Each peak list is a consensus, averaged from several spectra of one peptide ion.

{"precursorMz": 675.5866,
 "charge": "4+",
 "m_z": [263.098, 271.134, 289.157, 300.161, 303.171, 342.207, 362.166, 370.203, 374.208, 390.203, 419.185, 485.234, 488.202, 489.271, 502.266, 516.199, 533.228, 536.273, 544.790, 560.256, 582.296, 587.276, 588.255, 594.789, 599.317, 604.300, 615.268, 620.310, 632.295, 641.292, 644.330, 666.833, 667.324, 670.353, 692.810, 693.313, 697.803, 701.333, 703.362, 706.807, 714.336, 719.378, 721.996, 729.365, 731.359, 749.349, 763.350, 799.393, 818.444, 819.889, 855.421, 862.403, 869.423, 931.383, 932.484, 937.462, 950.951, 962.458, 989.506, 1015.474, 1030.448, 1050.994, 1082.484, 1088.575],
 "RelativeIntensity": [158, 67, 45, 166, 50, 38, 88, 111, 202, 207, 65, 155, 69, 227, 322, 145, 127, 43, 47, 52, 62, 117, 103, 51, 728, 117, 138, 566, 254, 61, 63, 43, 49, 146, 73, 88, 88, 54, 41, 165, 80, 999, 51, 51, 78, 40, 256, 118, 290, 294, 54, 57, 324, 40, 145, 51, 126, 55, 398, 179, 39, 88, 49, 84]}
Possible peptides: {"MGYVHIDDVASSHILVYEAPQAAGR": 0.99}
PTMs: none
Molecular formula: C119H183N33O37S
Theoretical neutral mass: 2698.3173 Da
Share of listed intensity explained: 42%
Residues whose order the peaks leave open: M1-H5, A10-H13, A23-R25
Explained peaks: int(QAA) = 271.134, y6++ = 300.161, y3 = 303.171, y4 = 374.208, y5-NH3 = 485.234, y5 = 502.266, a5 = 560.256, y6-NH3 = 582.296, b5 = 588.255, y6 = 599.317, y7 = 670.353, b13-H2O++ = 697.803, b6 = 701.333, b13++ = 706.807, b14++ = 763.350, y8 = 799.393, b15++ = 819.889, b16++ = 869.423, b8 = 931.383, b17++ = 950.951, y9 = 962.458, b18++ = 1015.474, b9 = 1030.448, b19++ = 1050.994

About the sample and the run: Species: Zea mays. Fragmentation type: CID.